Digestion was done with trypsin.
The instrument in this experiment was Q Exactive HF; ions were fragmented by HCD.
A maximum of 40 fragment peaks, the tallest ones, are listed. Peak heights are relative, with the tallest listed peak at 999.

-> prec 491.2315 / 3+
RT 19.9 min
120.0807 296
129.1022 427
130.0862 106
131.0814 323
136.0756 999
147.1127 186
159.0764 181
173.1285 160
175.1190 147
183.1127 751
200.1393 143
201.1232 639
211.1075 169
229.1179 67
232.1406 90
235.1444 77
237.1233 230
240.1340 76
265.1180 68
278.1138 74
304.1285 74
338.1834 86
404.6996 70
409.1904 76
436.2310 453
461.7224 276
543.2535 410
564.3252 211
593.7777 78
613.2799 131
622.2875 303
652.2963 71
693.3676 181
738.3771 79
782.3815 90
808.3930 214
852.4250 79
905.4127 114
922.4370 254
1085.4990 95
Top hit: no confident match